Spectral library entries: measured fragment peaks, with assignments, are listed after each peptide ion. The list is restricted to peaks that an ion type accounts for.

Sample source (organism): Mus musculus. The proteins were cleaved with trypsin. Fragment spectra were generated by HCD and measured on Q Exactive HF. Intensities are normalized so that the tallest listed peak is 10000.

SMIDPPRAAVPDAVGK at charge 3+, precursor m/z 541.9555
[
{589.337, 10000} (y12++)
{143.081, 5820} (int AA)
{191.085, 4526} (a2)
{204.134, 3047} (y2)
{219.080, 2386} (b2)
{129.102, 1495} (y1-H2O)
{592.356, 1042} (int PPRAAV)
{147.113, 992} (y1)
{703.391, 934} (y14++)
{586.321, 889} (y6)
{374.240, 831} (y4)
{303.202, 732} (y3)
{130.086, 662} (y1-NH3)
{186.123, 545} (y2-H2O)
{284.124, 388} (int PDA)
{580.329, 388} (y12-H2O++)
{646.849, 333} (y13++)
{104.053, 293} (imm(M))
{229.118, 292} (int ID)
{213.087, 219} (int DP)
{493.289, 213} (int PPRAA)
{293.664, 208} (y6++)
{201.123, 190} (int ID-CO)
{383.193, 163} (int AVPD)
]
Est. probability: 99%

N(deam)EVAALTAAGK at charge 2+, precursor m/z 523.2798
[
{245.076, 10000} (b2)
{702.414, 5981} (y8)
{217.082, 4856} (a2)
{631.375, 3906} (y7)
{801.480, 2527} (y9)
{447.257, 2281} (y5)
{129.102, 2056} (y1-H2O)
{560.339, 2043} (y6)
{147.113, 1927} (y1)
{275.171, 1760} (y3)
{346.208, 1553} (y4)
{204.134, 1407} (y2)
{344.145, 1306} (b3)
{171.113, 1203} (int VA)
{130.086, 1150} (y1-NH3)
{102.055, 1141} (imm(E))
{143.118, 1093} (int VA-CO)
{357.216, 602} (int AALT)
{242.150, 590} (int VAA)
{228.051, 471} (b2-NH3)
{186.124, 384} (y2-H2O)
{415.182, 384} (b4)
{187.108, 364} (y2-NH3)
]
Est. probability: 95%

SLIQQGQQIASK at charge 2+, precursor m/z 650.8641
[
{201.123, 10000} (b2)
{731.406, 8371} (y7)
{173.129, 7467} (a2)
{859.463, 6376} (y8)
{970.496, 5529} (y9-NH3)
{147.113, 5419} (y1)
{305.182, 4824} (y3)
{129.103, 4581} (y1-H2O)
{242.150, 4548} (int IQ)
{234.145, 4076} (y2)
{987.520, 3587} (y9)
{842.436, 3547} (y8-NH3)
{485.259, 3348} (y9-H2O++)
{130.086, 3198} (y1-NH3)
{1082.606, 2914} (y10-H2O)
{314.206, 2264} (b3)
{101.071, 2252} (imm(Q))
{418.263, 1625} (y4)
{257.123, 1568} (int QQ)
{546.318, 1387} (y5)
{314.145, 1383} (int QQG)
{969.503, 1277} (y9-H2O)
]
Est. probability: 99%